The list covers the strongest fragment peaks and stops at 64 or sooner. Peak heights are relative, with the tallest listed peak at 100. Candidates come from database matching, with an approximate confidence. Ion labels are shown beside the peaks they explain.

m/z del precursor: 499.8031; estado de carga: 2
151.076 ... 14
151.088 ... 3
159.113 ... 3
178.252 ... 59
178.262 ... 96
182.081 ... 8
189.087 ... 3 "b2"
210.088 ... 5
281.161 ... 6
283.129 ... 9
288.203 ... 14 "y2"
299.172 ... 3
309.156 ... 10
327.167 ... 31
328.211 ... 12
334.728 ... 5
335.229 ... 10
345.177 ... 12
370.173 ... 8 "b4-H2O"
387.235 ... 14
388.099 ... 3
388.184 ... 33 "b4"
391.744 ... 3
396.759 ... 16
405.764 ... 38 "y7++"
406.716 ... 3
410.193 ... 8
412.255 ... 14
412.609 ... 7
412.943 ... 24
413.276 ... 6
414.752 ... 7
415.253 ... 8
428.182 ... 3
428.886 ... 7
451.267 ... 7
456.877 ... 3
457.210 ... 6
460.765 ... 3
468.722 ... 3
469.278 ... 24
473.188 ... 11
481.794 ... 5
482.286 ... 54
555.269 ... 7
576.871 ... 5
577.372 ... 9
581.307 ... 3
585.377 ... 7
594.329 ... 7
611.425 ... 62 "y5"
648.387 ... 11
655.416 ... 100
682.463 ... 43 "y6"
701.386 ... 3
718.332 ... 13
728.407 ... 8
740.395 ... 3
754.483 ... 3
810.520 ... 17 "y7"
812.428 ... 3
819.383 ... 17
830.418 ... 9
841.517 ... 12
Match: STQAPLIIR
Conf.: very high, 99%
Modified residues: none
Theoretical neutral mass: 997.5920 Da
Mass error: -0.4 ppm
Share of listed intensity explained: 23%
Bonds covered: 4 of 8
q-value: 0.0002
Protein match: Nicotinamide phosphoribosyltransferase (NAMPT, P43490)
Location: 303-311
Species: Homo sapiens
Observed mass: 997.592 Da

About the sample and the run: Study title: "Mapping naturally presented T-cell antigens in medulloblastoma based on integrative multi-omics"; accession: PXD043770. This sample is of Homo sapiens origin. Recorded for this sample: material: brain tumor tissue; clinical group: medulloblastoma; extract: HLA class I immunoprecipitation (W6/32). Which protease was used? None; the peptides were measured undigested. The instrument was Orbitrap Fusion Lumos, and the fragmentation method was CID.